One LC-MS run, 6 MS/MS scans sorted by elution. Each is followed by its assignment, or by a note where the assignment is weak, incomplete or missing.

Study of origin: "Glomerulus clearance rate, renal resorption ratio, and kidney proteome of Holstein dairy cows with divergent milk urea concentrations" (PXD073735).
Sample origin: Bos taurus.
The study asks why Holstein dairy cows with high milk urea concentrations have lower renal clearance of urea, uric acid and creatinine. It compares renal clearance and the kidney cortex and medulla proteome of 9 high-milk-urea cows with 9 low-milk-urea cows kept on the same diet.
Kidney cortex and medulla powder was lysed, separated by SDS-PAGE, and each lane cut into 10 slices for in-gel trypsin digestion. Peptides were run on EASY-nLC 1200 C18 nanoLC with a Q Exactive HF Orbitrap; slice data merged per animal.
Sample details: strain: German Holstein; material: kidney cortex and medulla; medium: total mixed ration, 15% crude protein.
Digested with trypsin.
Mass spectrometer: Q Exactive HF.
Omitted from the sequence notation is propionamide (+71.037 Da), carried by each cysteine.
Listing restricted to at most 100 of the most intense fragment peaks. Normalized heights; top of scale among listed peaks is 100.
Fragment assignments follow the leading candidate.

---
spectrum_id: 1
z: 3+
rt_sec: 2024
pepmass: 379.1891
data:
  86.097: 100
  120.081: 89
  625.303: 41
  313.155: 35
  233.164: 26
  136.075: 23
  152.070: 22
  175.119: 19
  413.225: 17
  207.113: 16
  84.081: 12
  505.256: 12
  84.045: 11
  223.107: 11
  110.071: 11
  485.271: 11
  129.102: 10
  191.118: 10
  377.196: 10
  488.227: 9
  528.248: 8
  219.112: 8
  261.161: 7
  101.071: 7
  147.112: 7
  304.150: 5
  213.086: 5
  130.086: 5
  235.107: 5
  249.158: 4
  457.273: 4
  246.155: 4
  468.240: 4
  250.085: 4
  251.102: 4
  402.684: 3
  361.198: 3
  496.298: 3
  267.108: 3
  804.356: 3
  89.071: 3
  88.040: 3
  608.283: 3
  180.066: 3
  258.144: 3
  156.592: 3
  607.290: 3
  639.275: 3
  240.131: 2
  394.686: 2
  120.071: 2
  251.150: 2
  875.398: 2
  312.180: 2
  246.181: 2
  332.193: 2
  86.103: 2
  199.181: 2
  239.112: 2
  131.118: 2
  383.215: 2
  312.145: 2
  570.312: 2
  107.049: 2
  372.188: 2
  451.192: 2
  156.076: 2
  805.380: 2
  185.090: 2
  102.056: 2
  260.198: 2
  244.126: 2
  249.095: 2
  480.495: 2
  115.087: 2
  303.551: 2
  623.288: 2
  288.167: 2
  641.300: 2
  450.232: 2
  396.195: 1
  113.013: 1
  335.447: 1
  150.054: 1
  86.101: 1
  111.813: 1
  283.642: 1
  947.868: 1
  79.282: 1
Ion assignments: none
Candidate peptides: unknown

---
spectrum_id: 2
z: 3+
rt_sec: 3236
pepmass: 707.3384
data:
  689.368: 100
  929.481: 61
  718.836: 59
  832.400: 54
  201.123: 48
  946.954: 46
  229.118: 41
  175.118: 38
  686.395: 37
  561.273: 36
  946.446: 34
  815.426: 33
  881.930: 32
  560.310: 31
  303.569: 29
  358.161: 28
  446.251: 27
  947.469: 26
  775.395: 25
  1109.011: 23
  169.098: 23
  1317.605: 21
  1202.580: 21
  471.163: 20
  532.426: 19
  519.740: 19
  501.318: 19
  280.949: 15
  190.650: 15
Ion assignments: 929.481 (y8) | 718.836 (y12^2+) | 832.400 (y14^2+) | 201.123 (a2) | 946.954 (y16^2+ isotope) | 229.118 (b2) | 175.118 (y1) | 686.395 (y6) | 946.446 (y16^2+) | 815.426 (y7) | 881.930 (y15^2+) | 358.161 (b3) | 1202.580 (y10) | 501.318 (y4)
Candidate peptides:
1. VEEVNLPDCVNEGQVQVR with a sodium ion in place of a proton (+21.982 Da) (unlocalised) (confidence 0.90)

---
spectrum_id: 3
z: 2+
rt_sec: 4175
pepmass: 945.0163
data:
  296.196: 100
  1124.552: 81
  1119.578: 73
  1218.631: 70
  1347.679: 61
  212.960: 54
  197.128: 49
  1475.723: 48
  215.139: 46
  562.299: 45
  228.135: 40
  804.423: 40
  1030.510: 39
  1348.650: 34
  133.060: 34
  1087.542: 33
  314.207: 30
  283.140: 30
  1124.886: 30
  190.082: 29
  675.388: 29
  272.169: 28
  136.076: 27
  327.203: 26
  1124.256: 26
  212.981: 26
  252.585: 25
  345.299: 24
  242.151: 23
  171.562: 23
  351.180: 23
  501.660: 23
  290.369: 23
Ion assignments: 296.196 (b3-H2O) | 1119.578 (y10) | 1218.631 (y11) | 1347.679 (y12) | 197.128 (b2-H2O) | 1475.723 (y13) | 215.139 (b2) | 562.299 (y5) | 228.135 (internal VQ) | 804.423 (y7) | 314.207 (b3) | 675.388 (y6) | 327.203 (internal VVQ) | 242.151 (internal GAL)
Candidate peptides:
1. ITVVQEVDTVEICGALK isolated at M+1 (confidence 0.90)
Order not fixed by the main ion series: I1-T2, D8-V10, C13-K17

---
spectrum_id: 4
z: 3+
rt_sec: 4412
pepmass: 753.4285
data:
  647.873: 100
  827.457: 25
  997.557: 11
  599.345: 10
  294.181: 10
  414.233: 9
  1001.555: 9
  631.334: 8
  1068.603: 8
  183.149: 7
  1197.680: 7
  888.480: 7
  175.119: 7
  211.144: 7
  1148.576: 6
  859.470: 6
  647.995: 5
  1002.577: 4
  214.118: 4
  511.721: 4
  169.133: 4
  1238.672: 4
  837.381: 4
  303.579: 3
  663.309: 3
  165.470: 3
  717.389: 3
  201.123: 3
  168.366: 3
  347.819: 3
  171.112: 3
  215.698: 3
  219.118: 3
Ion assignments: 827.457 (y7) | 997.557 (y9) | 414.233 (y7^2+) | 1001.555 (b11-H2O) | 631.334 (y5) | 1068.603 (y10) | 175.119 (y1) | 214.118 (b3)
Candidate peptides:
1. GGVSNLVAIHAAVAGLPVEEVVR isolated at M+1 (confidence 0.90)
Order not fixed by the main ion series: G1-V3, S4-V13, G15-L16, P17-V18, E19-V22

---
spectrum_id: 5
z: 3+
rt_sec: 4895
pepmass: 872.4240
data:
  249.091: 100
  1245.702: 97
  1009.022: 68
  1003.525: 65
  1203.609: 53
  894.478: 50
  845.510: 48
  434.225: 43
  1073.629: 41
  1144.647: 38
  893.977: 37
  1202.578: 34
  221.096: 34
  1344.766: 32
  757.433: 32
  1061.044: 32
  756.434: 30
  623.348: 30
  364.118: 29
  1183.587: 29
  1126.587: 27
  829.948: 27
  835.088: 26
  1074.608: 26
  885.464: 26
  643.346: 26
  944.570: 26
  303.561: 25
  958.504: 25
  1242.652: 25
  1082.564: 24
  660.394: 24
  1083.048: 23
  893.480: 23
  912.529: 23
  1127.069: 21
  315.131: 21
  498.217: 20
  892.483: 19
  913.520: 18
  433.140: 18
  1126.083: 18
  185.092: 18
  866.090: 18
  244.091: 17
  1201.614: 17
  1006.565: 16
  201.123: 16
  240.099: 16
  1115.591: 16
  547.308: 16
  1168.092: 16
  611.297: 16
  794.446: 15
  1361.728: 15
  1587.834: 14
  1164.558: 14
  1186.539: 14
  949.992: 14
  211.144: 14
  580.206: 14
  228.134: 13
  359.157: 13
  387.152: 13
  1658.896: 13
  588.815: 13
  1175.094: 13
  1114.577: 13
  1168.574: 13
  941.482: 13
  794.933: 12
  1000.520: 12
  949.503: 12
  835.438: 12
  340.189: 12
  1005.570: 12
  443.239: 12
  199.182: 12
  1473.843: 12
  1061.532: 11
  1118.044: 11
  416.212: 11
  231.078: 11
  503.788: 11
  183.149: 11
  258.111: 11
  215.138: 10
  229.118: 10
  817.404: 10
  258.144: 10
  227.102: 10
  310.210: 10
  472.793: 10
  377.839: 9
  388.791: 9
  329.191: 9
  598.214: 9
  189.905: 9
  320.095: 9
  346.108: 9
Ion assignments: 249.091 (b2) | 1245.702 (y12) | 1009.022 (y19^2+) | 894.478 (y17^2+ isotope) | 845.510 (y8) | 434.225 (y4) | 1073.629 (y10) | 1144.647 (y11) | 893.977 (y17^2+) | 221.096 (a2) | 1344.766 (y13) | 623.348 (y12^2+) | 364.118 (b3) | 1183.587 (y22^2+) | 1126.587 (y21^2+ isotope) | 829.948 (y16^2+) | 885.464 (y17-NH3^2+) | 944.570 (y9) | 958.504 (y18^2+) | 1082.564 (y20^2+) | 660.394 (y6) | 315.131 (internal QAD) | 433.140 (b4-H2O) | 1126.083 (y21^2+) | 185.092 (b2-CH4SO) | 866.090 (precursor-H2O^3+) | 244.091 (internal DQ) | 201.123 (internal VT) | 240.099 (internal EQ-H2O) | 547.308 (y5) | 794.446 (y15^2+) | 1587.834 (y15) | 949.992 (y18-NH3^2+) | 580.206 (b5-H2O) | 228.134 (internal QV) | 359.157 (internal TEQ) | 387.152 (b4-CH4SO) | 1658.896 (y16) | 1175.094 (y22-NH3^2+) | 1000.520 (y19-NH3^2+) | 949.503 (y18-H2O^2+) | 416.212 (y4-H2O) | 231.078 (b2-H2O) | 258.111 (internal EQ) | 229.118 (internal EV) | 258.144 (y2-H2O) | 472.793 (y9^2+) | 598.214 (b5) | 346.108 (b3-H2O)
Candidate peptides:
1. M(ox)TDSFTEQADQVTAEVGKLLGTEK isolated at M+1 (confidence 0.99)
Order not fixed by the main ion series: M1-T2, D10-Q11, G17-K18, G21-K24

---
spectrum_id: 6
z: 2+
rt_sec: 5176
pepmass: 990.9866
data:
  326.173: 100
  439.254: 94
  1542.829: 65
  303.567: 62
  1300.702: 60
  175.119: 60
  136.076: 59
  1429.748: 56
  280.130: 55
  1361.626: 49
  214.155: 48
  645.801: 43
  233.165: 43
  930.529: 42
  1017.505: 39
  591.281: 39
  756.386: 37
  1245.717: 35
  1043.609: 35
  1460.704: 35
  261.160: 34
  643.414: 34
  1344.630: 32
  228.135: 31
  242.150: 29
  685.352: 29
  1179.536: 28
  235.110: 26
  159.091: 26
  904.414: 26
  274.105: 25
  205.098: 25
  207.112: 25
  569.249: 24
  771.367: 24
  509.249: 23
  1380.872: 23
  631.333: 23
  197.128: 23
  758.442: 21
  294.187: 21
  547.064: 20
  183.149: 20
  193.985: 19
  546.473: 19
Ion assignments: 136.076 (imm Y) | 280.130 (y3) | 1361.626 (b14) | 1017.505 (b10) | 591.281 (b6) | 1460.704 (b15) | 1344.630 (b14-NH3) | 235.110 (b2) | 904.414 (b9) | 274.105 (internal ASD) | 207.112 (a2)
Candidate peptides:
1. AYAGDIANQLASDAVQIFGG (confidence 0.90)
Order not fixed by the main ion series: A1-Y2, A3-I6, A7-Q9, A11-A14, Q16-I17, F18-G20